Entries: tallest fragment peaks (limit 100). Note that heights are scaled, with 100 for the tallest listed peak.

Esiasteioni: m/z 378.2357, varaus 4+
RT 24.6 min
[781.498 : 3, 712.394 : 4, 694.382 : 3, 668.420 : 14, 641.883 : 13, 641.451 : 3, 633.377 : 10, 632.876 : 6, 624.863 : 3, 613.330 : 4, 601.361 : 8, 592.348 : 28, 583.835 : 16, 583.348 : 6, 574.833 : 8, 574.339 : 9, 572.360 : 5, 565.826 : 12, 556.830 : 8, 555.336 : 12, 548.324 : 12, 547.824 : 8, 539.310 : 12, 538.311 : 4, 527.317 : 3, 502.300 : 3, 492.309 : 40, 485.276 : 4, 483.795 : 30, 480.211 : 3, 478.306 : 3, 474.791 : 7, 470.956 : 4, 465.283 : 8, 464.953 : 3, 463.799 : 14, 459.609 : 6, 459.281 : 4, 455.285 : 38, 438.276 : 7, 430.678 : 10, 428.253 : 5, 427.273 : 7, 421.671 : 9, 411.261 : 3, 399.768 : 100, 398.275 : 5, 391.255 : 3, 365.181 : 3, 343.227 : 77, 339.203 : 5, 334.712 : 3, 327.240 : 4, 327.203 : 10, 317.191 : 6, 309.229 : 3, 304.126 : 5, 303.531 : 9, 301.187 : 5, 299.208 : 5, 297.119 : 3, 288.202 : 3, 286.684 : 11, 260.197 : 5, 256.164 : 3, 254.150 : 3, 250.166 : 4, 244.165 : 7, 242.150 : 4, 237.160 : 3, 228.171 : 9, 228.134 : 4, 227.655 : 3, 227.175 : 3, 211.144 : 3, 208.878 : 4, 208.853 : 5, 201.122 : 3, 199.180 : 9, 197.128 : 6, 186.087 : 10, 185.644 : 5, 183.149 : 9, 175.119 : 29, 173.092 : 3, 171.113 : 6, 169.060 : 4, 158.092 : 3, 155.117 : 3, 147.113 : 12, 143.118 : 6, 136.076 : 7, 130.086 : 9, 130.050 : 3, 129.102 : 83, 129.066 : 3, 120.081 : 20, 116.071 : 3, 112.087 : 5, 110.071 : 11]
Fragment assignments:
* 175.119 = y1+
* 572.360 = y4+
* 286.684 = y4++
* 343.227 = y5++
* 399.768 = y6++
* 463.799 = y7++
* 492.309 = y8++
* 556.830 = y9++
* 592.348 = y10++
* 641.883 = y11++
* 428.253 = y11+++
* 470.956 = y12+++
* 228.171 = b2+
* 327.240 = b3+
* 398.275 = b4+
* 527.317 = b5+
* 712.394 = b7+
* 158.092 = y1-NH3+
* 427.273 = y3-NH3+
* 555.336 = y4-NH3+
* 334.712 = y5-NH3++
* 781.498 = y6-NH3+
* 391.255 = y6-NH3++
* 455.285 = y7-NH3++
* 483.795 = y8-NH3++
* 547.824 = y9-H2O++
* 583.348 = y10-H2O++
* 583.835 = y10-NH3++
* 632.876 = y11-H2O++
* 211.144 = b2-NH3+
* 309.229 = b3-H2O+
* 155.117 = b3-H2O++
* 694.382 = b7-H2O+
* 143.118 = internal-VA-CO
* 171.113 = internal-VA
* 186.087 = internal-GQ
* 199.180 = internal-IL-CO
* 227.175 = internal-IL
* 242.150 = internal-QI
* 299.208 = internal-KVA
* 112.087 = Imm-R-NH3
Top candidate: VKVAEGQILQLRR [99%]
Chemical formula: C66H120N22O18 | Precursor error: -0.9 ppm | Explained intensity: 56% | Bond coverage: 10 of 12 | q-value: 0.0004 | From protein: Prefoldin subunit 1 (pdam_00015593, A0A3M6TE13)

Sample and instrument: Organism: Pocillopora acuta. Proteolytic enzyme: trypsin. Instrument: Q Exactive HF; fragmentation: HCD.